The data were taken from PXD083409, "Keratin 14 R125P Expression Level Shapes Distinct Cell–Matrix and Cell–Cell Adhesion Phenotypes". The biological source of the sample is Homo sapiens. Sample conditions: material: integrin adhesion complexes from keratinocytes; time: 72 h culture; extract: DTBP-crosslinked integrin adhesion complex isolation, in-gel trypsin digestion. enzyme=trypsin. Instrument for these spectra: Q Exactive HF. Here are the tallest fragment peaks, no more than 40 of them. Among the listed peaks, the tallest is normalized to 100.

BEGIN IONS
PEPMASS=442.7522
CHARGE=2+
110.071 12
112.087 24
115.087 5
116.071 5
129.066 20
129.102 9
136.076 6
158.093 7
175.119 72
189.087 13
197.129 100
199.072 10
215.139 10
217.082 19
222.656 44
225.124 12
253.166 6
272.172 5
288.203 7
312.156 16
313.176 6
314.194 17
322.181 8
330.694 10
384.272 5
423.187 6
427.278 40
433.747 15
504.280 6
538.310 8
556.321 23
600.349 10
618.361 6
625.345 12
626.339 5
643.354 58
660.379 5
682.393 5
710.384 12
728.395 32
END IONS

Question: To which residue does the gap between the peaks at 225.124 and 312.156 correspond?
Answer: gap=87.032; residue=serine (S); residue mass=87.032

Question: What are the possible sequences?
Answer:
  [Gln->pyro-Glu]-QLSRELR, probability 90%

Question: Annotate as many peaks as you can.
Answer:
* 175.119 = y1
* 288.203 = y2
* 660.379 = y5
* 330.694 = y5++
* 225.124 = b2
* 312.156 = b3
* 710.384 = b6
* 158.093 = y1-NH3
* 556.321 = y4-NH3
* 643.354 = y5-NH3
* 322.181 = y5-NH3++
* 197.129 = a2
* 682.393 = a6
* 433.747 = precursor-H2O++
* 112.087 = Imm-R-NH3

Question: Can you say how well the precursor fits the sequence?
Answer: The error is +2.6 ppm relative to the theoretical m/z of 442.7511.

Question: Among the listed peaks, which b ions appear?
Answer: b2, b3 and b6.

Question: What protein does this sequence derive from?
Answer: Voltage-gated delayed rectifier potassium channel KCNH4 (KCNH4, Q9UQ05), residues 896 to 902 (other genes whose proteins hold it: 1).